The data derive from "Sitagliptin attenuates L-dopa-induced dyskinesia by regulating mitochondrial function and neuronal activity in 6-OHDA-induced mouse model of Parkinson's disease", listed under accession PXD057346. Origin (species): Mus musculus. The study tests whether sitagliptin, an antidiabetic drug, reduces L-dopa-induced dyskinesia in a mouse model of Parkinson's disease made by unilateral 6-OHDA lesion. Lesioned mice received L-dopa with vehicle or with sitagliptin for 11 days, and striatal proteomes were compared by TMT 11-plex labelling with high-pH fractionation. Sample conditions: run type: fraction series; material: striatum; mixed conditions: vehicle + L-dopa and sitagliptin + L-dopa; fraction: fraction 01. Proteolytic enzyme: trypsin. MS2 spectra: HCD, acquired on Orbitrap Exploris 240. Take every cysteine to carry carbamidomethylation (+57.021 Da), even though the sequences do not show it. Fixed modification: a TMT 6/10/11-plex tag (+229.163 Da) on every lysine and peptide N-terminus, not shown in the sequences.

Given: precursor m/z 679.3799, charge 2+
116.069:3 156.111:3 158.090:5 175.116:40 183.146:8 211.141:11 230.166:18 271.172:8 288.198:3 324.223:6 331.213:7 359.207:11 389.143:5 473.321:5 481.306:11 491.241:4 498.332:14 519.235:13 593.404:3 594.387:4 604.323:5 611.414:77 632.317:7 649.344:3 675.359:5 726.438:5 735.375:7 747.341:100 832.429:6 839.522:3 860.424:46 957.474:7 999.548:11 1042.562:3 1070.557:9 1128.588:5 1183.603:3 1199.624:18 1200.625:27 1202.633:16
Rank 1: ECLDLPLLR (prob. 99%)
Molecular formula: C57[13C]4H105N14[15N]O17S | Precursor error: -13.7 ppm | Share of listed intensity explained: 82% | Bonds covered: 8 of 8 | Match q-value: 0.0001 | Observed mass: 1356.745 Da | Residues the ladder does not order: none
Labelled peaks: b4 at 747.341, y5 at 611.414, b5 at 860.424, y1 at 175.116, tag ion at 230.166, y4 at 498.332, b2 at 519.235, b1 at 359.207, y8 at 999.548, int. LP at 211.141, y4-17 at 481.306, b7 at 1070.557, y2-17 at 271.172, int. LP-28 at 183.146, a1 at 331.213, b6 at 957.474, b3 at 632.317, int. LPL at 324.223, a5 at 832.429, int. CLD at 389.143, a3 at 604.323, y1-17 at 158.090, y6 at 726.438, y5-17 at 594.387, a2 at 491.241, y7 at 839.522, a7 at 1042.562, y2 at 288.198